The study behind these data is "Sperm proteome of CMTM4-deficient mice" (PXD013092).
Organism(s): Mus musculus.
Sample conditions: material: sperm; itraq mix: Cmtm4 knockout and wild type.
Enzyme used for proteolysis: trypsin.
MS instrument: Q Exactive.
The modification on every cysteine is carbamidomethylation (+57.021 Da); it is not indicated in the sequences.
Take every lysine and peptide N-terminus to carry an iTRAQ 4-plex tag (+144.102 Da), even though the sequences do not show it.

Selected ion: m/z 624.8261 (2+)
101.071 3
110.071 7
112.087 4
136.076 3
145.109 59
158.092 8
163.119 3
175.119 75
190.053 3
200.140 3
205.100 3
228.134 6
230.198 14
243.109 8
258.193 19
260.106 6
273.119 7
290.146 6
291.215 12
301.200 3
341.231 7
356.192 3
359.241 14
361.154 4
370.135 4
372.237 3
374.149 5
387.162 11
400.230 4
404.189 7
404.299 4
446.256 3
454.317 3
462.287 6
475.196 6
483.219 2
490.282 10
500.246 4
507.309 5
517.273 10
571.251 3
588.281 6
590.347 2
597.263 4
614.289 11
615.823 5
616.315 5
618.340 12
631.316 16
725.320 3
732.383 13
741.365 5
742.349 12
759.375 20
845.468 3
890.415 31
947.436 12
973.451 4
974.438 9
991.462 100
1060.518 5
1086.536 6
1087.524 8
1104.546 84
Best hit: ITMQNLNDR, probability 0.50 or LTMQNLNDR, probability 0.50
The I/L forms fit the peaks equally well.
Interpreted peaks for the first candidate:
y1: 175.119
y2: 290.146
y3: 404.189
y4: 517.273
y5: 631.316
y6: 759.375
y7: 890.415
y8: 991.462
b1: 258.193
b2: 359.241
b3: 490.282
b4: 618.340
b5: 732.383
b6: 845.468
y1-17: 158.092
y2-17: 273.119
y3-17: 387.162
y4-17: 500.246
y5-17: 614.289
y6-18: 741.365
y6-17: 742.349
y8-18: 973.451
y8-17: 974.438
b2-18: 341.231
a1: 230.198
a3: 462.287
a4: 590.347
p-18^2: 615.823
p-17^2: 616.315
int. NL-28: 200.140
int. NL: 228.134
int. QN: 243.109
int. MQ: 260.106
int. QNL: 356.192
int. TMQ: 361.154
int. MQN: 374.149
int. TMQN: 475.196
Imm-Q: 101.071
Imm-R-17: 112.087
intact tag: 145.109